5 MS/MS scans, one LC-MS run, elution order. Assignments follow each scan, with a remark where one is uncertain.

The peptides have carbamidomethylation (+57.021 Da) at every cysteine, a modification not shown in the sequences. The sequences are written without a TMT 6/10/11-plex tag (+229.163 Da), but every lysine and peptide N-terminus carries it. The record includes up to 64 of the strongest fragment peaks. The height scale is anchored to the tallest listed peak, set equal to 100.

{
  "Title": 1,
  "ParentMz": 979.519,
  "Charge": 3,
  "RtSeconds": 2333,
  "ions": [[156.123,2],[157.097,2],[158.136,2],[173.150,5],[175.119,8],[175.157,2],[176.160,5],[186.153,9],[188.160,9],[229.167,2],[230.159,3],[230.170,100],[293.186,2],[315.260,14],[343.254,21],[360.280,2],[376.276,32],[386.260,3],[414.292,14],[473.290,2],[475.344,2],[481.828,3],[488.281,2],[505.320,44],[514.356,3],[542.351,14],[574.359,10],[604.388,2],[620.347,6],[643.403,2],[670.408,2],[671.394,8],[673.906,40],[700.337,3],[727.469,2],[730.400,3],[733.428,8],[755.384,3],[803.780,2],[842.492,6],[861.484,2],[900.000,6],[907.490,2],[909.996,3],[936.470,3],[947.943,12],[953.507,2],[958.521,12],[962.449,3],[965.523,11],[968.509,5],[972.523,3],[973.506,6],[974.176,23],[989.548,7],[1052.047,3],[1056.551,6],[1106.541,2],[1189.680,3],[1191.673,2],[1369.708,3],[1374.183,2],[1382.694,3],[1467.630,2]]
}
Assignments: -
Leading candidate: unidentified

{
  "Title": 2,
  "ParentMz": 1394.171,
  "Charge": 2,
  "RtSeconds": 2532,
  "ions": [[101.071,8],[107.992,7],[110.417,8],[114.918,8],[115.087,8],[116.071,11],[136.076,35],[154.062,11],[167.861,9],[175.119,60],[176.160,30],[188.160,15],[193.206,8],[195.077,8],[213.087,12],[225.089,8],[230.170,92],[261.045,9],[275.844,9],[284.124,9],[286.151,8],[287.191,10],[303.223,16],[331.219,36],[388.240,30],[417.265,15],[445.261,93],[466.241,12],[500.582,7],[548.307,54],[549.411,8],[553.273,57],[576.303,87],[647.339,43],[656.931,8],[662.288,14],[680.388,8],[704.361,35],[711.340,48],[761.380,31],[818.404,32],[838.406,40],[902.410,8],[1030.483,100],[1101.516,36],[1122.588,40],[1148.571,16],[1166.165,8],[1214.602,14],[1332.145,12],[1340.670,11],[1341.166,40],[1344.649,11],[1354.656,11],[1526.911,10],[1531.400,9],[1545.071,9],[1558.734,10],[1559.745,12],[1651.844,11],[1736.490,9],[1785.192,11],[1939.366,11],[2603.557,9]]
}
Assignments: 101.07 = immonium Q | 136.08 = immonium Y | 175.12 = y1 | 213.09 = int(PD) | 230.17 = intact tag | 284.12 = int(PDA) | 286.15 = y2-NH3 | 303.22 = a1 | 331.22 = b1 | 388.24 = b2 | 417.27 = a3 | 445.26 = b3 | 466.24 = y3 | 548.31 = a4 | 553.27 = y4 | 576.30 = b4 | 647.34 = b5 | 704.36 = b6 | 761.38 = b7 | 818.40 = b8 | 838.41 = y7-CH4SO | 902.41 = y7 | 1030.48 = b10 | 1101.52 = b11 | 1214.60 = b12 | 1558.73 = b15 | 1559.75 = b15 isotope
Leading candidate: TGGMAGGGPDALQTDGLRTM[Oxidation]TSYQR at M+1
Confidence: 70%
Not ruled out: TGGMAGGGPDALQ[Deamidated]TDGLRTM[Oxidation]TSYQR, 30%
The extra dalton could be deamidation or an isotope peak.

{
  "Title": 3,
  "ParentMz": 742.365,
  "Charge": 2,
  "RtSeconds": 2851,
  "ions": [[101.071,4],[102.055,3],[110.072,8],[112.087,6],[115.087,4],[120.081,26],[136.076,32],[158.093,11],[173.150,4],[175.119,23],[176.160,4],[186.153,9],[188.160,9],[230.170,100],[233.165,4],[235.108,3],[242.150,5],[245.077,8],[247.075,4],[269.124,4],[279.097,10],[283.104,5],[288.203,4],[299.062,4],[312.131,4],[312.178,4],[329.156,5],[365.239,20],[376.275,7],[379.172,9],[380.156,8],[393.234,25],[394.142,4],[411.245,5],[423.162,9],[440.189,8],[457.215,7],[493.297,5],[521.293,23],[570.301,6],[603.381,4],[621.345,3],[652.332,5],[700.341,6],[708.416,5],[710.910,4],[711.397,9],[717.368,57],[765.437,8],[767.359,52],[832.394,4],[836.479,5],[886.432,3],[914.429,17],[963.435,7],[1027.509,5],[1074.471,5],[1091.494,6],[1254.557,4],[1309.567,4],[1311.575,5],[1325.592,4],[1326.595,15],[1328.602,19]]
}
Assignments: 101.07 = immonium Q | 112.09 = immonium R-NH3 | 120.08 = immonium F | 136.08 = immonium Y | 158.09 = y1-NH3 | 175.12 = y1 | 230.17 = intact tag | 242.15 = int(LQ) | 247.08 = int(MD) | 283.10 = int(QD[Dehydrated]G) | 312.13 = y3-NH3 | 329.16 = y3 | 365.24 = a1 | 393.23 = b1 | 394.14 = int(MDF) | 440.19 = y4-NH3 | 457.22 = y4 | 493.30 = a2 | 521.29 = b2 | 570.30 = y5 | 652.33 = b3 | 700.34 = y6-NH3 | 717.37 = y6 | 767.36 = b4 | 832.39 = y7 | 886.43 = a5 | 914.43 = b5 | 963.44 = y8 | 1027.51 = b6 | 1074.47 = y9-NH3 | 1091.49 = y9
Leading candidate: YQMDFLQD[Dehydrated]GR
Confidence: 85%
Not ruled out: something unlisted, 15%
Monoisotopic mass: 1482.7128 Da
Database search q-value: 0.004

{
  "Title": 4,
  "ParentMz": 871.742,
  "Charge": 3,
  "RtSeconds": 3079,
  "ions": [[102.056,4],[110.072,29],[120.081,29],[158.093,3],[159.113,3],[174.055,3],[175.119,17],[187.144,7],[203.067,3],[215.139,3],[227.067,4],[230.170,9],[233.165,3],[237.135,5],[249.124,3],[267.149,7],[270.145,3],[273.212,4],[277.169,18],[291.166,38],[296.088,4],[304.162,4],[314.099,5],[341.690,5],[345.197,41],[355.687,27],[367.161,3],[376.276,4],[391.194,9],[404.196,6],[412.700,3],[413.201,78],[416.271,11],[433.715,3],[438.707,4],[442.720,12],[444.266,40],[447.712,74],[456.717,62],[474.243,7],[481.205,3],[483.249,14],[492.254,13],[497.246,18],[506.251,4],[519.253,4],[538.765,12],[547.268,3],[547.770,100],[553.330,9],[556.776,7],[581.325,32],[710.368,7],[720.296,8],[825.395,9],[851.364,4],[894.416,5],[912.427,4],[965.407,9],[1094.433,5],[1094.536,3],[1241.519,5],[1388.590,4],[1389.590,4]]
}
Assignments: 102.06 = immonium E | 110.07 = immonium H | 120.08 = immonium F | 158.09 = y1-NH3 | 175.12 = y1 | 187.14 = int(TI-CO) | 203.07 = int(DS) | 215.14 = int(TI) | 230.17 = intact tag | 237.14 = int(VH) | 291.17 = b3++ | 304.16 = y2 | 345.20 = b1 | 355.69 = b4++ | 391.19 = y3 | 404.20 = b5-H2O++ | 413.20 = b5++ | 416.27 = a2 | 444.27 = b2 | 447.71 = b6-H2O++ | 456.72 = b6++ | 481.21 = int(VHED) | 497.25 = b7-H2O++ | 506.25 = b7++ | 519.25 = y4 | 547.77 = b8-H2O++ | 553.33 = a3 | 556.78 = b8++ | 581.33 = b3 | 710.37 = b4 | 720.30 = y5-NH3 | 825.40 = b5 | 851.36 = y6 | 894.42 = b6-H2O | 912.43 = b6 | 965.41 = y7 | 1094.54 = b8-H2O | 1241.52 = y9 | 1388.59 = y10 | 1389.59 = y10 isotope
Leading candidate: DVHEDSVTIFFENNW[Dioxidation]QSER
Confidence: 90%
Not ruled out: nothing close
Monoisotopic mass: 2612.1982 Da
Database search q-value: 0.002

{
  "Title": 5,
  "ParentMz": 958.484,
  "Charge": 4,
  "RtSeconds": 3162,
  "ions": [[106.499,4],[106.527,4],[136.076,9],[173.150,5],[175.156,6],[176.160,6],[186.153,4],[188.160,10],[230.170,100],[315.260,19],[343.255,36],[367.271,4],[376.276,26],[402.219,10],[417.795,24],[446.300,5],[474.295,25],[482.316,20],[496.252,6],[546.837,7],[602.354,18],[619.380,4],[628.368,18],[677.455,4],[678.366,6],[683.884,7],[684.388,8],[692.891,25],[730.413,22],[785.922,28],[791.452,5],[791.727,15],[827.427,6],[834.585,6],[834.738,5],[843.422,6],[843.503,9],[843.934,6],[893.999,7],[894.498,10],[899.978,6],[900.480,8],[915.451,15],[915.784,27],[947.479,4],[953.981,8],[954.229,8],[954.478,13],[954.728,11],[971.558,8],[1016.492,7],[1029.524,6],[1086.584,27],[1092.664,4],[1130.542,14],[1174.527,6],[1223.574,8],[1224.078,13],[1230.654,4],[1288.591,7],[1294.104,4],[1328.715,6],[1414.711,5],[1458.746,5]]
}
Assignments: 136.08 = immonium Y | 230.17 = intact tag | 315.26 = a1 | 343.26 = b1 | 367.27 = y2++ | 376.28 = y1 | 417.80 = y3++ | 446.30 = a2 | 474.30 = b2 | 482.32 = y4++ | 546.84 = y5++ | 602.35 = b3 | 628.37 = y6++ | 683.88 = y7-H2O++ | 684.39 = y7-H2O++ isotope | 692.89 = y7++ | 730.41 = b4 | 785.92 = y9++ | 791.73 = y15+++ | 834.59 = y3 | 834.74 = y16+++ | 843.50 = b5 | 899.98 = y11++ | 900.48 = y11++ isotope | 915.45 = y18+++ | 915.78 = y18+++ isotope | 953.98 = prec-NH3++++ | 954.23 = prec-NH3++++ isotope | 954.48 = prec-NH3++++ 2nd isotope | 954.73 = prec-NH3++++ 3rd isotope | 971.56 = b6 | 1016.49 = b14++ | 1086.58 = b7 | 1092.66 = y5 | 1130.54 = b16++ | 1223.57 = b18++ | 1224.08 = b18++ isotope | 1328.72 = b9
Leading candidate: LMQQLQDLEECREELDADEYEETKK at M+1
Confidence: 99%
Not ruled out: nothing close
Monoisotopic mass: 3828.9006 Da
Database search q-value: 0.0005

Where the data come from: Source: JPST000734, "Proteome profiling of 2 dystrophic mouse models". Sample source (organism): Mus musculus. Recorded for this sample: strain: C57BL/6 background; material: tibialis anterior muscle; health: mixed: healthy and Duchenne muscular dystrophy models; multiplexed genotypes: wild type, mdx, mdx52 (3 mice each); fraction: IEF fraction 23. Proteolysis was carried out with trypsin. Instrument used: Q Exactive. Fragmentation used: HCD.